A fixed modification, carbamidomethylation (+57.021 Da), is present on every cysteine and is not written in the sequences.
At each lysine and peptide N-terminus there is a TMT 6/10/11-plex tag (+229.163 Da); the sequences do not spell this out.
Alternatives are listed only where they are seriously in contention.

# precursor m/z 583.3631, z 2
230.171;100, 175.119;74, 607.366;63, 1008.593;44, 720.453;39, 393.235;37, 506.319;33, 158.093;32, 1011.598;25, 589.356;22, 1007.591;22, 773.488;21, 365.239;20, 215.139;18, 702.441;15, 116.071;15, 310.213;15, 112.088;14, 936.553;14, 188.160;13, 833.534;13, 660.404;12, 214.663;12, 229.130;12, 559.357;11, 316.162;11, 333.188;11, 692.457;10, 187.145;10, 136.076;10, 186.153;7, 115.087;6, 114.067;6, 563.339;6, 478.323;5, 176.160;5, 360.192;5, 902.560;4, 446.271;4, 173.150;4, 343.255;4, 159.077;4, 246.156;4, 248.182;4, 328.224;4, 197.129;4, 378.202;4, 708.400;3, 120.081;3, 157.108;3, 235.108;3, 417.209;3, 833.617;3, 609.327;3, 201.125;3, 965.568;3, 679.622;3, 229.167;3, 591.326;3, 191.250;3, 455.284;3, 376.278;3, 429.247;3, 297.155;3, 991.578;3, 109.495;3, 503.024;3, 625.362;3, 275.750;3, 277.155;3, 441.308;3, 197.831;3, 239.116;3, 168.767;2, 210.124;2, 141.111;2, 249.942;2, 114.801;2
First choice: YLTLLSAR (prob. 99%)
Modifications: only the fixed ones; Precursor mass error: +4.0 ppm; Explained intensity: 71%; Bond coverage: 7 of 7; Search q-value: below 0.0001; Protein's organism: Mus musculus; Precursor neutral mass: 1164.712 Da; Order not shown by the fragments: none
Fragment assignments: R-NH3 immonium at 112.09; Y immonium at 136.08; y1-H2O at 157.11; y1-NH3 at 158.09; internal SA at 159.08; y1 at 175.12; internal LT-CO at 187.15; internal LT-H2O at 197.13; internal LS at 201.13; internal LT at 215.14; y2-NH3 at 229.13; cleaved tag at 230.17; y2 at 246.16; internal LTL-H2O at 310.21; y3-NH3 at 316.16; internal LTL at 328.22; y3 at 333.19; a1 at 365.24; b1 at 393.24; y4-NH3 at 429.25; internal LTLL at 441.31; y4 at 446.27; a2 at 478.32; b2 at 506.32; y5 at 559.36; b3-H2O at 589.36; b3 at 607.37; y6 at 660.40; a4 at 692.46; b4-H2O at 702.44; b4 at 720.45; y7 at 773.49; b5 at 833.53; b6-H2O at 902.56

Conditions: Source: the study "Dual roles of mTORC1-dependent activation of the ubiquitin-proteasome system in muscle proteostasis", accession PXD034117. In terms of species, the sample is from Mus musculus. Conditions of this sample: material: skeletal muscle. Digestion: trypsin. Spectra were acquired on Q Exactive HF.